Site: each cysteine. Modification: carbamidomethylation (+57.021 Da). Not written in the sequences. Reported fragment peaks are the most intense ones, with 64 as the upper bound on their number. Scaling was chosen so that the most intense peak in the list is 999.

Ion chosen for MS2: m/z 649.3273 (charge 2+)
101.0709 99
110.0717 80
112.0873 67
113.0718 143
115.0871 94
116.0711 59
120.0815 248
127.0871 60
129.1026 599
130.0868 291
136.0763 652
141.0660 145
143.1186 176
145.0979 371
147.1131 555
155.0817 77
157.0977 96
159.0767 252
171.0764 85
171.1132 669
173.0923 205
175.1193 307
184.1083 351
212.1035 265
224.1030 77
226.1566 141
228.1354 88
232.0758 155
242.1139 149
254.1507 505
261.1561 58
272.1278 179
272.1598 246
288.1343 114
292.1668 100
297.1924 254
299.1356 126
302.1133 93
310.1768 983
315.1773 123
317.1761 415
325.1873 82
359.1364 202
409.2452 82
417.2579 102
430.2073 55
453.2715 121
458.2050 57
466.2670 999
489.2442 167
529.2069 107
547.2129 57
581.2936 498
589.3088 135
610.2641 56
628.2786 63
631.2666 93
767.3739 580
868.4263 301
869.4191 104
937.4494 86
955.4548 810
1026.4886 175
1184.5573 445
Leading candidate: IGTASTWDGVYK
ID confidence: 0.99
Mods: none; Monoisotopic mass: 1296.6350 Da; Error: +3.9 ppm; Residues the ladder does not order: none
Peak assignments:
129.1026: y1-H2O
130.0868: y1-NH3
136.0763: imm Y
141.0660: internal GT-H2O
143.1186: a2
145.0979: internal TA-CO
147.1131: y1
155.0817: internal TA-H2O
157.0977: internal GV
159.0767: internal GT
171.1132: b2
173.0923: internal TA
254.1507: b3-H2O
272.1598: b3
288.1343: internal TW
292.1668: y2-H2O
302.1133: internal WD
310.1768: y2
325.1873: b4-H2O
359.1364: internal WDG
409.2452: y3
458.2050: internal WDGV
466.2670: y4
581.2936: y5
767.3739: y6
868.4263: y7
937.4494: y8-H2O
955.4548: y8
1026.4886: y9
1184.5573: y11

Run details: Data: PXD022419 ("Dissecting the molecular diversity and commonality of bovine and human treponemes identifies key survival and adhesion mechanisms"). Experimental condition: material: cell pellet. Proteins were proteolysed with trypsin. Measurements were performed with Q Exactive as the instrument.